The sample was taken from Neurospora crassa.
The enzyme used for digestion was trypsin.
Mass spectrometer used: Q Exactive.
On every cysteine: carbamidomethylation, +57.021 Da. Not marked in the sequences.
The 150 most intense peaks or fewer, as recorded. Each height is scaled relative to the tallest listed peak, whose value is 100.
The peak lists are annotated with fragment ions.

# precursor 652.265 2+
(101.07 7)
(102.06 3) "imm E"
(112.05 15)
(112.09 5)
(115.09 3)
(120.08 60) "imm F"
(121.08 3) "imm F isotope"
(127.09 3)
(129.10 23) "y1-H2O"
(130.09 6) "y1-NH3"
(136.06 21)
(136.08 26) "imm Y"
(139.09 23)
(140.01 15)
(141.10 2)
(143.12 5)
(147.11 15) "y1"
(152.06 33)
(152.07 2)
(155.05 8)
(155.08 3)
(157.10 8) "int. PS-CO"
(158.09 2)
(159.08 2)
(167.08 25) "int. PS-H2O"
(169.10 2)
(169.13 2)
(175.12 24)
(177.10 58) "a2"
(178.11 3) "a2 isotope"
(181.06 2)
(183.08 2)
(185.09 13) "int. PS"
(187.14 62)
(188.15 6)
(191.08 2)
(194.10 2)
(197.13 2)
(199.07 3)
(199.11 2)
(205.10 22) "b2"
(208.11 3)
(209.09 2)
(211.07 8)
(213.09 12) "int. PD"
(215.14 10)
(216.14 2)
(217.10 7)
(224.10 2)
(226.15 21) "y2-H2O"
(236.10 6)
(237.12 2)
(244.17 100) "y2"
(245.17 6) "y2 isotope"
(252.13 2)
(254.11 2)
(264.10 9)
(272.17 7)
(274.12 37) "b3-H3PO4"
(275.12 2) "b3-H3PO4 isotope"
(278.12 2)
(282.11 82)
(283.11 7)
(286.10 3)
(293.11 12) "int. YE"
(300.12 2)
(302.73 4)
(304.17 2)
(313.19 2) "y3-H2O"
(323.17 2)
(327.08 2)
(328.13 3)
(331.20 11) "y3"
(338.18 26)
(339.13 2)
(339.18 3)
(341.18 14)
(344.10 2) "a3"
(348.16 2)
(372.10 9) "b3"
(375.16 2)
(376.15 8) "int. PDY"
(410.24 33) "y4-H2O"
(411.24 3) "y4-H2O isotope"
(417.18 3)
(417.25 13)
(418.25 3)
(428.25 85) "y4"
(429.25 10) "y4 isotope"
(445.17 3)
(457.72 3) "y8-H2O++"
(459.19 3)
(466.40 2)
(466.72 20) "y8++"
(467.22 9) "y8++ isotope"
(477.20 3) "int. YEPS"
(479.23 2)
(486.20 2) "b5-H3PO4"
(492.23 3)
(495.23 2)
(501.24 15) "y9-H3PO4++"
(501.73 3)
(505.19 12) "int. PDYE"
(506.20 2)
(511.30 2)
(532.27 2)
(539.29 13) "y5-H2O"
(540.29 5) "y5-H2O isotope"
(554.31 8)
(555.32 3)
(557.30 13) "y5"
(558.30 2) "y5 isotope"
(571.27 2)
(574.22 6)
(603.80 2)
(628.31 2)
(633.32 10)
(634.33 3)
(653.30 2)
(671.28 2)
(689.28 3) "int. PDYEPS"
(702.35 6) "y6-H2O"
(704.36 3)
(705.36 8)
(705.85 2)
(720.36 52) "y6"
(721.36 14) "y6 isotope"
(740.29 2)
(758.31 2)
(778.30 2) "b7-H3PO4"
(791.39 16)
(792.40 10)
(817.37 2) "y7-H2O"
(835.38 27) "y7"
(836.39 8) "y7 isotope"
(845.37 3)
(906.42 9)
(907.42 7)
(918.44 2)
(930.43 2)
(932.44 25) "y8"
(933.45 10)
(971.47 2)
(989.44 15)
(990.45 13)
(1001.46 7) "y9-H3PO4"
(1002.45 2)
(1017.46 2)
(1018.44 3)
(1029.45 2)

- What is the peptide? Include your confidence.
  GFS[+79.9663]PDYEPSPK
Chance of being right: 99%

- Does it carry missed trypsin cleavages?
  None.

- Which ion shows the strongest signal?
  The ion at m/z 244.17 is y2, corresponding to the last 2 residues (PK), charge 1+.

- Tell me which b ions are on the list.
  b2 and b3.